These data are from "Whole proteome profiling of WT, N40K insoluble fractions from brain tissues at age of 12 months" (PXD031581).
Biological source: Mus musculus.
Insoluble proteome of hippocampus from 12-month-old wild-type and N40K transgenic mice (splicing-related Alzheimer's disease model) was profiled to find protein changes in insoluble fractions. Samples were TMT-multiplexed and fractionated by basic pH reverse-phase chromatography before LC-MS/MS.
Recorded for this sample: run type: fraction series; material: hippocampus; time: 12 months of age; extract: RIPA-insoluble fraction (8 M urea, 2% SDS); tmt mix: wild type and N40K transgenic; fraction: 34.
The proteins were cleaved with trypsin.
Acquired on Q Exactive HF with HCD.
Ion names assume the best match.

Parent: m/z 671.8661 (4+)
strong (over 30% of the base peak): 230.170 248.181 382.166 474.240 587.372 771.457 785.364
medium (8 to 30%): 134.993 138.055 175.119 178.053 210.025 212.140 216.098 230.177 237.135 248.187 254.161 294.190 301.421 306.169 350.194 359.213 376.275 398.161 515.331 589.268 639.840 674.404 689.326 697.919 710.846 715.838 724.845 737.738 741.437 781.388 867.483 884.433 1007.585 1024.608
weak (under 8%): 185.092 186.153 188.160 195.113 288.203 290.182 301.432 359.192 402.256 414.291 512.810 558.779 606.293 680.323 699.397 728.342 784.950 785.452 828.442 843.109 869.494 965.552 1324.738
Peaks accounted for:
- 376.275: y1+
- 587.372: y3+
- 294.190: y3++
- 674.404: y4+
- 771.457: y5+
- 1024.608: y7+
- 512.810: y7++
- 697.919: y11++
- 741.437: y12++
- 784.950: y13++
- 699.397: y18+++
- 737.738: y19+++
- 359.213: b1+
- 474.240: b2+
- 589.268: b3+
- 558.779: b8++
- 689.326: b11++
- 724.845: b12++
- 781.388: b13++
- 1007.585: y7-NH3+
- 728.342: b4-NH3+
- 785.364: b5-NH3+
- 884.433: b6-NH3+
- 680.323: b11-H2O++
- 715.838: b12-H2O++
- 185.092: int. PS
- 216.098: int. SQ
- 254.161: int. PR
- 359.192: int. SSAL
- 230.170: cleaved tag
- 785.452: y13++ M+1
Assignment: (+229.16)-EDDRGVSQSSSALVPRPSPNK(+229.16)
Certainty: 0.99
Intensity explained: 55% | Bond coverage: 14 of 20 | Protein: Junctophilin-1 (Jph1, Q9ET80)